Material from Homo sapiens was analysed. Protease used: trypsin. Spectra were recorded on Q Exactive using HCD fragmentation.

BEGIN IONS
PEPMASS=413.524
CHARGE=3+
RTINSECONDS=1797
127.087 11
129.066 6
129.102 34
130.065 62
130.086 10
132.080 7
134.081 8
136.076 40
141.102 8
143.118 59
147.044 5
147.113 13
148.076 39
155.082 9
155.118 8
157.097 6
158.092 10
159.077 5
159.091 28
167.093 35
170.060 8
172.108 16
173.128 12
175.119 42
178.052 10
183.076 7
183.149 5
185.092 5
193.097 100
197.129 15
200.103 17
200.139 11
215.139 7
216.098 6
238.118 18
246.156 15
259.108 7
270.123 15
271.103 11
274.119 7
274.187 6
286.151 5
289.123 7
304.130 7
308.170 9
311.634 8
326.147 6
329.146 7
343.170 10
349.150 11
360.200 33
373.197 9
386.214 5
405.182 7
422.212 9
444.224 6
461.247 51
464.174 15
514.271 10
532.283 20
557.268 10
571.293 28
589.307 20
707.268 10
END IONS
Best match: [+57.0215]-YQDWGATNAR
Certainty: 75%
Neutral mass: 1237.550 Da
Assigned peaks: {"129.07": "internal-GA", "136.08": "immonium Y", "158.09": "y1-17", "159.09": "immonium W", "175.12": "y1", "193.10": "a1", "216.10": "internal-TN", "246.16": "y2", "286.15": "y6-18^2+", "343.17": "y3-17", "349.15": "b2", "360.20": "y3", "444.22": "y4-17", "461.25": "y4", "464.17": "b3", "514.27": "y5-18", "532.28": "y5", "571.29": "y6-18", "589.31": "y6"}